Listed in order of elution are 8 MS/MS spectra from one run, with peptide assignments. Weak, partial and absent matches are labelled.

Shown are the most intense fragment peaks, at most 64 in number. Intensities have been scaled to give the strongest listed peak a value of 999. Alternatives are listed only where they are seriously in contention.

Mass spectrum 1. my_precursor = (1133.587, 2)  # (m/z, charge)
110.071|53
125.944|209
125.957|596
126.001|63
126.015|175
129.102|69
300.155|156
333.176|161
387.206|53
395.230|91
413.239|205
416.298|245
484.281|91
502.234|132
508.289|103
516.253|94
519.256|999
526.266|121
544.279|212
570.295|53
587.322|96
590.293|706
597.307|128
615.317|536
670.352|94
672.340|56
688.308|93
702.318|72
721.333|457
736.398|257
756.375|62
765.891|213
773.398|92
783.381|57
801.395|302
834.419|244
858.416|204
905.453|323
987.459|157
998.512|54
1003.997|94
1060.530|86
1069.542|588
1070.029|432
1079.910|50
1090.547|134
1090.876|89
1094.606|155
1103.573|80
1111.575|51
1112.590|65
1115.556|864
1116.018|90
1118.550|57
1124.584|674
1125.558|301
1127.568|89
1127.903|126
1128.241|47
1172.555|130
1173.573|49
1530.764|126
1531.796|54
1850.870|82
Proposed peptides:
- GTLHVLDSSFDRIYMDRLK (confidence 90%)
PTMs: none
Theoretical neutral mass: 2265.1576 Da
Share of listed intensity explained: 19%
Cleavages seen: 6 of 18
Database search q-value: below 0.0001
Identified fragments:
110.071|53 = imm H
125.944|209 = n/a
125.957|596 = n/a
126.001|63 = n/a
126.015|175 = n/a
129.102|69 = y(1)-H2O
300.155|156 = n/a
333.176|161 = n/a
387.206|53 = n/a
395.230|91 = n/a
413.239|205 = n/a
416.298|245 = y(3)
484.281|91 = n/a
502.234|132 = n/a
508.289|103 = b(5)
516.253|94 = n/a
519.256|999 = n/a
526.266|121 = n/a
544.279|212 = n/a
570.295|53 = n/a
587.322|96 = n/a
590.293|706 = n/a
597.307|128 = n/a
615.317|536 = n/a
670.352|94 = y(10)-NH3^2+
672.340|56 = n/a
688.308|93 = n/a
702.318|72 = n/a
721.333|457 = n/a
736.398|257 = b(7)
756.375|62 = n/a
765.891|213 = y(12)^2+
773.398|92 = n/a
783.381|57 = n/a
801.395|302 = n/a
834.419|244 = n/a
858.416|204 = n/a
905.453|323 = n/a
987.459|157 = n/a
998.512|54 = n/a
1003.997|94 = b(17)^2+
1060.530|86 = b(18)^2+
1069.542|588 = n/a
1070.029|432 = n/a
1079.910|50 = n/a
1090.547|134 = n/a
1090.876|89 = n/a
1094.606|155 = y(8)
1103.573|80 = n/a
1111.575|51 = n/a
1112.590|65 = n/a
1115.556|864 = n/a
1116.018|90 = n/a
1118.550|57 = n/a
1124.584|674 = p-H2O^2+
1125.558|301 = n/a
1127.568|89 = n/a
1127.903|126 = n/a
1128.241|47 = n/a
1172.555|130 = b(11)
1173.573|49 = n/a
1530.764|126 = y(12)
1531.796|54 = n/a
1850.870|82 = b(16)

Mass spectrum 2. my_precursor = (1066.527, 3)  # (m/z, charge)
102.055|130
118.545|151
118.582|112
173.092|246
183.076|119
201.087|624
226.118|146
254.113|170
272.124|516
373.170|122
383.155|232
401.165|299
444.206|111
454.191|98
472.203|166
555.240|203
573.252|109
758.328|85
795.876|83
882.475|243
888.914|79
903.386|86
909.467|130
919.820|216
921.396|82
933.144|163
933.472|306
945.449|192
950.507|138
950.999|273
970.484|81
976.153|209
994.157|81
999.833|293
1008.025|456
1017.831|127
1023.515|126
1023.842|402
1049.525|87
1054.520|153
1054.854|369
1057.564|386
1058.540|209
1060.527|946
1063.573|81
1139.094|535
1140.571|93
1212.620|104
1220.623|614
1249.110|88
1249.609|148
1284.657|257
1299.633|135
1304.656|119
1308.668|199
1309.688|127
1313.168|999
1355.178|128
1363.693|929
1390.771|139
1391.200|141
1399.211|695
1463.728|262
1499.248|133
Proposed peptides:
- EAAEATGQYYVNHRWLGGMLTNMSTIRK (confidence 99%)
PTMs: none
Theoretical neutral mass: 3196.5546 Da
Share of listed intensity explained: 80%
Cleavages seen: 17 of 27
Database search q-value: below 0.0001
Identified fragments:
102.055|130 = a(1)
118.545|151 = n/a
118.582|112 = n/a
173.092|246 = a(2)
183.076|119 = b(2)-H2O
201.087|624 = b(2)
226.118|146 = n/a
254.113|170 = b(3)-H2O
272.124|516 = b(3)
373.170|122 = a(4)
383.155|232 = b(4)-H2O
401.165|299 = b(4)
444.206|111 = a(5)
454.191|98 = b(5)-H2O
472.203|166 = b(5)
555.240|203 = b(6)-H2O
573.252|109 = b(6)
758.328|85 = b(8)
795.876|83 = b(14)^2+
882.475|243 = y(15)^2+
888.914|79 = b(15)^2+
903.386|86 = b(9)-H2O
909.467|130 = n/a
919.820|216 = n/a
921.396|82 = b(9)
933.144|163 = n/a
933.472|306 = y(8)-NH3
945.449|192 = b(16)^2+
950.507|138 = y(8)
950.999|273 = y(16)^2+
970.484|81 = n/a
976.153|209 = y(25)^3+
994.157|81 = n/a
999.833|293 = y(26)^3+
1008.025|456 = y(17)^2+
1017.831|127 = n/a
1023.515|126 = y(27)^3+
1023.842|402 = y(27)^3+ M+1
1049.525|87 = n/a
1054.520|153 = n/a
1054.854|369 = n/a
1057.564|386 = y(18)^2+
1058.540|209 = n/a
1060.527|946 = p-H2O^3+
1063.573|81 = n/a
1139.094|535 = y(19)^2+
1140.571|93 = n/a
1212.620|104 = n/a
1220.623|614 = y(20)^2+
1249.110|88 = n/a
1249.609|148 = n/a
1284.657|257 = y(21)^2+
1299.633|135 = n/a
1304.656|119 = y(22)-NH3^2+
1308.668|199 = y(12)
1309.688|127 = n/a
1313.168|999 = y(22)^2+
1355.178|128 = y(23)-NH3^2+
1363.693|929 = y(23)^2+
1390.771|139 = n/a
1391.200|141 = n/a
1399.211|695 = y(24)^2+
1463.728|262 = y(25)^2+
1499.248|133 = y(26)^2+

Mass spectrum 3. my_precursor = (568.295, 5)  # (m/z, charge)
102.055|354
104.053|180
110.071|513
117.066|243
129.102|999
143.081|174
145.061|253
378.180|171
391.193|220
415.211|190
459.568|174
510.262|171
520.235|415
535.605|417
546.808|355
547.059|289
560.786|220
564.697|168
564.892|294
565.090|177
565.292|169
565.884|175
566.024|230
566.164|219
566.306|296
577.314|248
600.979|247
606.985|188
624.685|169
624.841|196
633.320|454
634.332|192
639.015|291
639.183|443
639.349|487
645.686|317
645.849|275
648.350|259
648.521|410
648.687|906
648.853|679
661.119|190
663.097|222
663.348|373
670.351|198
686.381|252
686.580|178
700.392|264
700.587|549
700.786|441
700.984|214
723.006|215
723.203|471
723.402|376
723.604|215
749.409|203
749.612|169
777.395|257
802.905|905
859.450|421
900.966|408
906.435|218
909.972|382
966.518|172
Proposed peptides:
- STKRPGSDLRYDLDITLEEAAKGCAK (confidence 90%)
PTMs: none
Theoretical neutral mass: 2836.4389 Da
Share of listed intensity explained: 36%
Cleavages seen: 10 of 25
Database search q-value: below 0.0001
Identified fragments:
102.055|354 = imm E
104.053|180 = n/a
110.071|513 = n/a
117.066|243 = n/a
129.102|999 = y(1)-H2O
143.081|174 = n/a
145.061|253 = n/a
378.180|171 = y(4)
391.193|220 = n/a
415.211|190 = b(8)^2+
459.568|174 = b(12)^3+
510.262|171 = y(10)^2+
520.235|415 = n/a
535.605|417 = b(14)^3+
546.808|355 = n/a
547.059|289 = n/a
560.786|220 = y(11)^2+
564.697|168 = p-H2O^5+
564.892|294 = p-NH3^5+
565.090|177 = p-NH3^5+ M+1
565.292|169 = p-NH3^5+ M+2
565.884|175 = n/a
566.024|230 = n/a
566.164|219 = n/a
566.306|296 = n/a
577.314|248 = y(6)
600.979|247 = n/a
606.985|188 = b(16)^3+
624.685|169 = n/a
624.841|196 = n/a
633.320|454 = n/a
634.332|192 = n/a
639.015|291 = n/a
639.183|443 = n/a
639.349|487 = n/a
645.686|317 = n/a
645.849|275 = n/a
648.350|259 = y(7)
648.521|410 = n/a
648.687|906 = n/a
648.853|679 = n/a
661.119|190 = n/a
663.097|222 = n/a
663.348|373 = n/a
670.351|198 = y(18)^3+
686.381|252 = n/a
686.580|178 = n/a
700.392|264 = n/a
700.587|549 = n/a
700.786|441 = n/a
700.984|214 = n/a
723.006|215 = n/a
723.203|471 = n/a
723.402|376 = n/a
723.604|215 = n/a
749.409|203 = n/a
749.612|169 = n/a
777.395|257 = y(8)
802.905|905 = b(14)^2+
859.450|421 = b(15)^2+
900.966|408 = b(16)-H2O^2+
906.435|218 = y(9)
909.972|382 = b(16)^2+
966.518|172 = b(17)^2+

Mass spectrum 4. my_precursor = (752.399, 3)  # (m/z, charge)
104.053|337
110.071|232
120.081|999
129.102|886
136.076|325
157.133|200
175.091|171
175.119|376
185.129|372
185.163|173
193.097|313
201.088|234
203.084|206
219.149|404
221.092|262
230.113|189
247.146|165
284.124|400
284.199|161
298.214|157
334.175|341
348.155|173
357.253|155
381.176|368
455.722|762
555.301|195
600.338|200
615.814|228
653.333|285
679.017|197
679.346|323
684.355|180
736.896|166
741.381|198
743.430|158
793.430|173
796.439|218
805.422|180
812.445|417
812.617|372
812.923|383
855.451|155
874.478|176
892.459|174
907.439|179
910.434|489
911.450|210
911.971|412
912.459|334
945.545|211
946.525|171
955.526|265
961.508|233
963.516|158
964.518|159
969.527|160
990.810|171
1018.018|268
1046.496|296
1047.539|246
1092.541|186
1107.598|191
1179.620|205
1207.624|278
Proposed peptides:
- GYLVNLDENYFKVVDEPLK (confidence 60%)
Identified fragments:
104.053|337 = n/a
110.071|232 = n/a
120.081|999 = imm F
129.102|886 = y(1)-H2O
136.076|325 = imm Y
157.133|200 = n/a
175.091|171 = n/a
175.119|376 = n/a
185.129|372 = n/a
185.163|173 = n/a
193.097|313 = a(2)
201.088|234 = n/a
203.084|206 = b(2)-H2O
219.149|404 = n/a
221.092|262 = b(2)
230.113|189 = n/a
247.146|165 = n/a
284.124|400 = n/a
284.199|161 = n/a
298.214|157 = n/a
334.175|341 = b(3)
348.155|173 = n/a
357.253|155 = y(3)
381.176|368 = n/a
455.722|762 = n/a
555.301|195 = n/a
600.338|200 = n/a
615.814|228 = n/a
653.333|285 = n/a
679.017|197 = n/a
679.346|323 = n/a
684.355|180 = n/a
736.896|166 = n/a
741.381|198 = n/a
743.430|158 = n/a
793.430|173 = n/a
796.439|218 = n/a
805.422|180 = n/a
812.445|417 = n/a
812.617|372 = n/a
812.923|383 = n/a
855.451|155 = n/a
874.478|176 = n/a
892.459|174 = n/a
907.439|179 = n/a
910.434|489 = n/a
911.450|210 = n/a
911.971|412 = y(15)^2+
912.459|334 = n/a
945.545|211 = n/a
946.525|171 = n/a
955.526|265 = n/a
961.508|233 = y(16)^2+
963.516|158 = n/a
964.518|159 = n/a
969.527|160 = n/a
990.810|171 = n/a
1018.018|268 = n/a
1046.496|296 = n/a
1047.539|246 = n/a
1092.541|186 = n/a
1107.598|191 = n/a
1179.620|205 = n/a
1207.624|278 = n/a

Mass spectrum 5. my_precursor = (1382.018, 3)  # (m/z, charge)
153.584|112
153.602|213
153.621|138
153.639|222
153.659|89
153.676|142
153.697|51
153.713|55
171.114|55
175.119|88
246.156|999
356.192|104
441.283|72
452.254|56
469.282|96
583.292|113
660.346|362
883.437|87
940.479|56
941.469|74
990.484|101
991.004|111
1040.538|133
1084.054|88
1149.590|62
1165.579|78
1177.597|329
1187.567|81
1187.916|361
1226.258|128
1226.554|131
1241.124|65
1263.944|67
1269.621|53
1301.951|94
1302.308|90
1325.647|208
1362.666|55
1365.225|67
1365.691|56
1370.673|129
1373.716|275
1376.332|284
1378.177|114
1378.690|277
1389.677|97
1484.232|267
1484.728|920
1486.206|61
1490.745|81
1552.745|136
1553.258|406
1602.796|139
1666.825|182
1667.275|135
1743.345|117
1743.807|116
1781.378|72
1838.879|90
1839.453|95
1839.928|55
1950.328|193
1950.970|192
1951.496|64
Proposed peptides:
- GIANIDTQGAVHPDQFWQSVTLGNVKSDRFSDLWDAR (confidence 90%)
PTMs: none
Theoretical neutral mass: 4143.0199 Da
Share of listed intensity explained: 51%
Cleavages seen: 12 of 36
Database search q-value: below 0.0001
Identified fragments:
153.584|112 = n/a
153.602|213 = n/a
153.621|138 = n/a
153.639|222 = n/a
153.659|89 = n/a
153.676|142 = n/a
153.697|51 = n/a
153.713|55 = n/a
171.114|55 = b(2)
175.119|88 = y(1)
246.156|999 = y(2)
356.192|104 = b(4)
441.283|72 = a(5)
452.254|56 = b(5)-NH3
469.282|96 = b(5)
583.292|113 = y(9)^2+
660.346|362 = y(5)
883.437|87 = y(15)^2+
940.479|56 = n/a
941.469|74 = b(10)
990.484|101 = n/a
991.004|111 = n/a
1040.538|133 = b(11)
1084.054|88 = n/a
1149.590|62 = n/a
1165.579|78 = y(9)
1177.597|329 = b(12)
1187.567|81 = n/a
1187.916|361 = n/a
1226.258|128 = n/a
1226.554|131 = n/a
1241.124|65 = n/a
1263.944|67 = n/a
1269.621|53 = n/a
1301.951|94 = n/a
1302.308|90 = n/a
1325.647|208 = n/a
1362.666|55 = n/a
1365.225|67 = n/a
1365.691|56 = n/a
1370.673|129 = n/a
1373.716|275 = n/a
1376.332|284 = p-NH3^3+
1378.177|114 = y(23)^2+
1378.690|277 = y(23)^2+ M+1
1389.677|97 = b(14)
1484.232|267 = y(25)^2+
1484.728|920 = y(25)^2+ M+1
1486.206|61 = n/a
1490.745|81 = n/a
1552.745|136 = y(26)^2+
1553.258|406 = y(26)^2+ M+1
1602.796|139 = n/a
1666.825|182 = n/a
1667.275|135 = n/a
1743.345|117 = n/a
1743.807|116 = n/a
1781.378|72 = n/a
1838.879|90 = n/a
1839.453|95 = n/a
1839.928|55 = n/a
1950.328|193 = n/a
1950.970|192 = n/a
1951.496|64 = n/a

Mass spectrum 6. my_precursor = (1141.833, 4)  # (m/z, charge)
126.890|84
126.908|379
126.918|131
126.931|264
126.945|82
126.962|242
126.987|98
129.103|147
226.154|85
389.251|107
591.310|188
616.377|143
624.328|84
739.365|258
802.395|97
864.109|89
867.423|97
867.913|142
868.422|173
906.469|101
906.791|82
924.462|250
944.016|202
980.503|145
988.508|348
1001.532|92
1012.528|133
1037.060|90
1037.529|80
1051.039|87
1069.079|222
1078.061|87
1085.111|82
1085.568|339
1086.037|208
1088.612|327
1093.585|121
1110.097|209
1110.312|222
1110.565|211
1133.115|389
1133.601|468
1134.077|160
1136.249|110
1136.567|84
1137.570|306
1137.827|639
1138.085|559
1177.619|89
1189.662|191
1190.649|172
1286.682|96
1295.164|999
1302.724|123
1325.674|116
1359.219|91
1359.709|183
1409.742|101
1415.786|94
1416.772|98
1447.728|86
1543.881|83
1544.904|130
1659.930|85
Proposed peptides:
- KPDYDADKLIEVSEMLKPVYEGLGKFASHRNEVVDSDTLR (confidence 60%)
Identified fragments:
126.890|84 = n/a
126.908|379 = n/a
126.918|131 = n/a
126.931|264 = n/a
126.945|82 = n/a
126.962|242 = n/a
126.987|98 = n/a
129.103|147 = n/a
226.154|85 = b(2)
389.251|107 = y(3)
591.310|188 = y(5)
616.377|143 = n/a
624.328|84 = n/a
739.365|258 = n/a
802.395|97 = b(14)^2+
864.109|89 = n/a
867.423|97 = n/a
867.913|142 = b(15)^2+
868.422|173 = b(15)^2+ M+1
906.469|101 = y(24)^3+
906.791|82 = n/a
924.462|250 = b(16)^2+
944.016|202 = n/a
980.503|145 = n/a
988.508|348 = b(17)^2+
1001.532|92 = n/a
1012.528|133 = n/a
1037.060|90 = n/a
1037.529|80 = n/a
1051.039|87 = y(19)^2+
1069.079|222 = n/a
1078.061|87 = b(19)-NH3^2+
1085.111|82 = n/a
1085.568|339 = n/a
1086.037|208 = n/a
1088.612|327 = n/a
1093.585|121 = n/a
1110.097|209 = n/a
1110.312|222 = n/a
1110.565|211 = n/a
1133.115|389 = n/a
1133.601|468 = n/a
1134.077|160 = n/a
1136.249|110 = n/a
1136.567|84 = n/a
1137.570|306 = p-NH3^4+
1137.827|639 = p-NH3^4+ M+1
1138.085|559 = p-NH3^4+ M+2
1177.619|89 = n/a
1189.662|191 = n/a
1190.649|172 = n/a
1286.682|96 = n/a
1295.164|999 = y(23)^2+
1302.724|123 = n/a
1325.674|116 = n/a
1359.219|91 = y(24)^2+
1359.709|183 = y(24)^2+ M+1
1409.742|101 = n/a
1415.786|94 = n/a
1416.772|98 = n/a
1447.728|86 = n/a
1543.881|83 = n/a
1544.904|130 = n/a
1659.930|85 = n/a
Another precursor seems to contribute: IPADQVDQLLTPIFDREAIK, charge 2, m/z 1141.63; its peaks: y(5) at 616.377, b(7) at 739.365, b(8) at 867.423, b(9) at 980.503, y(9) at 1088.612, b(10) at 1093.585, y(10) at 1189.662, y(13) at 1543.881

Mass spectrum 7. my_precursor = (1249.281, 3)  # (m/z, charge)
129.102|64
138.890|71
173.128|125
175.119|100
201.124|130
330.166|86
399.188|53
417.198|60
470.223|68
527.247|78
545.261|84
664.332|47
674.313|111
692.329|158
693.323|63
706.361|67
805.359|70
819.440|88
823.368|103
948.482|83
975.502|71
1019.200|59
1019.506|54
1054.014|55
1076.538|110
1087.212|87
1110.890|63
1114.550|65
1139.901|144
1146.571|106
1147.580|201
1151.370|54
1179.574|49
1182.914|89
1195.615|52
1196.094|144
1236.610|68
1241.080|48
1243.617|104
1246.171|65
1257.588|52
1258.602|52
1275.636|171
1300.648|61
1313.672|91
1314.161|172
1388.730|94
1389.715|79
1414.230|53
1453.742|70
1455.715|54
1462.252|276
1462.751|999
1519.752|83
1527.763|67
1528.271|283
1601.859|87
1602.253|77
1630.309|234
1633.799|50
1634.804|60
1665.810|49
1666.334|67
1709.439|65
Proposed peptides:
- SLESAGFMPSLHVVNAGEASKNMLQAQELCSELVR (confidence 99%)
PTMs: none
Theoretical neutral mass: 3744.8274 Da
Share of listed intensity explained: 48%
Cleavages seen: 20 of 34
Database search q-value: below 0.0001
Identified fragments:
129.102|64 = n/a
138.890|71 = n/a
173.128|125 = a(2)
175.119|100 = y(1)
201.124|130 = b(2)
330.166|86 = b(3)
399.188|53 = b(4)-H2O
417.198|60 = b(4)
470.223|68 = b(5)-H2O
527.247|78 = b(6)-H2O
545.261|84 = b(6)
664.332|47 = a(7)
674.313|111 = b(7)-H2O
692.329|158 = b(7)
693.323|63 = n/a
706.361|67 = y(6)
805.359|70 = b(8)-H2O
819.440|88 = y(7)
823.368|103 = b(8)
948.482|83 = y(8)
975.502|71 = n/a
1019.200|59 = n/a
1019.506|54 = n/a
1054.014|55 = n/a
1076.538|110 = y(9)
1087.212|87 = n/a
1110.890|63 = n/a
1114.550|65 = n/a
1139.901|144 = n/a
1146.571|106 = n/a
1147.580|201 = y(10)
1151.370|54 = n/a
1179.574|49 = b(23)^2+
1182.914|89 = n/a
1195.615|52 = y(22)^2+
1196.094|144 = n/a
1236.610|68 = y(23)-NH3^2+
1241.080|48 = n/a
1243.617|104 = p-NH3^3+
1246.171|65 = n/a
1257.588|52 = b(12)
1258.602|52 = y(11)-NH3
1275.636|171 = y(11)
1300.648|61 = n/a
1313.672|91 = y(24)^2+
1314.161|172 = n/a
1388.730|94 = y(12)
1389.715|79 = n/a
1414.230|53 = n/a
1453.742|70 = y(27)-NH3^2+
1455.715|54 = b(14)
1462.252|276 = y(27)^2+
1462.751|999 = n/a
1519.752|83 = y(13)
1527.763|67 = y(28)^2+
1528.271|283 = n/a
1601.859|87 = n/a
1602.253|77 = n/a
1630.309|234 = n/a
1633.799|50 = y(14)
1634.804|60 = y(14) M+1
1665.810|49 = n/a
1666.334|67 = n/a
1709.439|65 = n/a

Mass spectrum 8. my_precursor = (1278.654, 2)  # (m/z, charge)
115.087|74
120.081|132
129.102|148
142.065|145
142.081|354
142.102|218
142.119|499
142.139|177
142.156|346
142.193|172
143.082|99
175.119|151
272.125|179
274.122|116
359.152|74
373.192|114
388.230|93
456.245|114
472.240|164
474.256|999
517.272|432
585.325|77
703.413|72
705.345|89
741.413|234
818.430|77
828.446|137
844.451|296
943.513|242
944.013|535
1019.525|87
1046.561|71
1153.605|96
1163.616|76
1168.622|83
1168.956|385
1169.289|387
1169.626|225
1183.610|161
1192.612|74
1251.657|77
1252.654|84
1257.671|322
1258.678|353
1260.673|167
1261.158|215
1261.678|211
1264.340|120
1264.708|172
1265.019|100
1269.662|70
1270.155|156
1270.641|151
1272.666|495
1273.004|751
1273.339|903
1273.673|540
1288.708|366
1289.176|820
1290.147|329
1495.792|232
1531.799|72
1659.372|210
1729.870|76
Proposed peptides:
- ACVVFGQIADQLQHAFSPAVPTEK (confidence 90%)
PTMs: none
Theoretical neutral mass: 2555.2842 Da
Share of listed intensity explained: 17%
Cleavages seen: 9 of 23
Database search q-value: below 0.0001
Identified fragments:
115.087|74 = n/a
120.081|132 = imm F
129.102|148 = y(1)-H2O
142.065|145 = n/a
142.081|354 = n/a
142.102|218 = n/a
142.119|499 = n/a
142.139|177 = n/a
142.156|346 = n/a
142.193|172 = n/a
143.082|99 = n/a
175.119|151 = n/a
272.125|179 = n/a
274.122|116 = b(3)
359.152|74 = n/a
373.192|114 = b(4)
388.230|93 = n/a
456.245|114 = y(4)-H2O
472.240|164 = n/a
474.256|999 = y(4)
517.272|432 = n/a
585.325|77 = n/a
703.413|72 = n/a
705.345|89 = b(7)
741.413|234 = y(7)
818.430|77 = b(8)
828.446|137 = y(8)
844.451|296 = n/a
943.513|242 = n/a
944.013|535 = n/a
1019.525|87 = n/a
1046.561|71 = y(10)
1153.605|96 = n/a
1163.616|76 = n/a
1168.622|83 = n/a
1168.956|385 = n/a
1169.289|387 = n/a
1169.626|225 = n/a
1183.610|161 = y(11)
1192.612|74 = n/a
1251.657|77 = n/a
1252.654|84 = n/a
1257.671|322 = n/a
1258.678|353 = n/a
1260.673|167 = n/a
1261.158|215 = n/a
1261.678|211 = n/a
1264.340|120 = n/a
1264.708|172 = n/a
1265.019|100 = n/a
1269.662|70 = p-H2O^2+
1270.155|156 = p-H2O^2+ M+1
1270.641|151 = n/a
1272.666|495 = n/a
1273.004|751 = n/a
1273.339|903 = n/a
1273.673|540 = n/a
1288.708|366 = n/a
1289.176|820 = n/a
1290.147|329 = n/a
1495.792|232 = n/a
1531.799|72 = n/a
1659.372|210 = n/a
1729.870|76 = n/a
Another precursor seems to contribute: ITDAAIVAAATLSDRYISDRFLPDKAVDLVDEAAAR, charge 3, m/z 1278.34; its peaks: y(1) at 175.119, y(4) at 388.230, b(5) at 472.240, y(5) at 517.272, b(6) at 585.325, y(8) at 844.451

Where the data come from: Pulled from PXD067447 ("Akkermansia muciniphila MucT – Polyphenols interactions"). Source organism: Akkermansia muciniphila ATCC BAA-835. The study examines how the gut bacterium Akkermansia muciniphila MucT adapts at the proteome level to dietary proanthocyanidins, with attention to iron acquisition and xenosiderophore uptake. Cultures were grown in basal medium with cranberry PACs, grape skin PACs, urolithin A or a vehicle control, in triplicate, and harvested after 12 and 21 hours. Sample details: strain: MucT (ATCC BAA-835); material: cells; medium: basal medium; treatment: vehicle control; time: 21 h. Proteolysis was carried out with trypsin. How were the spectra acquired? On Orbitrap Exploris 480, using HCD.